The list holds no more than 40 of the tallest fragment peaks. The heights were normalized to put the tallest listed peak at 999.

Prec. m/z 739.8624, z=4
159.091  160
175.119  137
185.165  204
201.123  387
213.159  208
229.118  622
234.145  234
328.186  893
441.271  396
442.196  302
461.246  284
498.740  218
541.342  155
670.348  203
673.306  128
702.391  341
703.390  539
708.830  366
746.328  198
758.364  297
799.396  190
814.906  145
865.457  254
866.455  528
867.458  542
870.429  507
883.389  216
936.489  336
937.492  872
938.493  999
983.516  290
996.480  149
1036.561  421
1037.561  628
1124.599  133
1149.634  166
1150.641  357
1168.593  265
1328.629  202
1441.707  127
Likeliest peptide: KGDESAASHLWYAVLC[Carbamidomethyl]GQLAEHEGISK
Posterior probability: 99%
PTMs: carbamidomethylation on C16
Precursor error: +0.7 ppm
Cleavages seen: 13 of 26
Protein match: Regulator of microtubule dynamics protein 3 (Rmdn3, Q66H15)
Protein positions: 315-341
Species: Rattus norvegicus
Order not fixed by the main ion series: K1-S8, W11-Y12, G17-Q18, H22-I25, S26-K27
Peaks accounted for:
159.091 → imm. W
234.145 → y2
442.196 → b9++
498.740 → b10++
670.348 → y6
673.306 → b12++
708.830 → b13++
746.328 → b8
758.364 → b14++
799.396 → y7
814.906 → b15++
870.429 → y8
883.389 → b9
983.516 → y9
996.480 → b10
1168.593 → y11
1328.629 → y12
1441.707 → y13
Likely also present: DIVLVAYGALGTQR, charge 2, m/z 738.41; its peaks: y1 175.119, b2 229.118, b3 328.186, b4 441.271, y4 461.246, y7 702.391, y8 865.457, y9 936.489

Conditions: The material is from Rattus norvegicus. Experimental condition: strain: Sprague-Dawley; material: liver; treatment: none (standard diet alone); dose: 0 mg/kg body weight; medium: standard diet; time: 12 weeks. Enzyme: trypsin. Instrument: Q Exactive (fragmentation by HCD).